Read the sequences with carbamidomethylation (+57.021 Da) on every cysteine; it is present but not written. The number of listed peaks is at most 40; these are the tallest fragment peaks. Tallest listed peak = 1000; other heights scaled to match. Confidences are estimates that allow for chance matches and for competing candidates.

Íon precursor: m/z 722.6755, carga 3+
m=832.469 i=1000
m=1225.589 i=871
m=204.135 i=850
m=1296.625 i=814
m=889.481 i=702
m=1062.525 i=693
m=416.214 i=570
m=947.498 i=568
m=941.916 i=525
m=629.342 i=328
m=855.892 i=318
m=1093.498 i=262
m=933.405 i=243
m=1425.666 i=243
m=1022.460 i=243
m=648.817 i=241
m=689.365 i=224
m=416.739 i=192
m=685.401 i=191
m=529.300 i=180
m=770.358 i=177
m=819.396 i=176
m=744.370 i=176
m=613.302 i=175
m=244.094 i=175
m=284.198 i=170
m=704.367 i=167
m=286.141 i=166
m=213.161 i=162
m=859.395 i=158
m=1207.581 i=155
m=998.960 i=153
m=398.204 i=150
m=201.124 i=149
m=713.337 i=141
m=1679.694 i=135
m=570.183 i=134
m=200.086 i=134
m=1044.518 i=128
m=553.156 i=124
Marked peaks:
204.135  y2 +GK
416.214  y4 +PN(+0.98)
529.300  y5 +L
685.401  y6 +R
832.469  y7 +F
416.739  y7²⁺
947.498  y8 +D
1062.525  y9 +D
1225.589  y10 +Y
613.302  y10²⁺
1296.625  y11 +A
648.817  y11²⁺
1425.666  y12 +E
713.337  y12²⁺
770.358  y13²⁺ +N
855.892  y15²⁺ +GN
941.916  y17²⁺ +GD
284.198  b3 +GLL
398.204  y4-H2O
1044.518  y9-H2O
1207.581  y10-H2O
933.405  y17-NH3²⁺
244.094  NE internal
286.141  LGD internal
Top hit: GLLGDGNNEAYDDFRLPN(+0.98)GK (prob. 98%)
PTMs: deamidation on N18
Mass error: +1.0 ppm
Intensity explained: 72%
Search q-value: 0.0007

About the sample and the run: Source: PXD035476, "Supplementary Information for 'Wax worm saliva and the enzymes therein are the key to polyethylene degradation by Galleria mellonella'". Species: Galleria mellonella. Conditions of this sample: material: saliva; time: larva; medium: beeswax. The peptides come from proteins digested with trypsin. What were the spectra measured on? Q Exactive HF.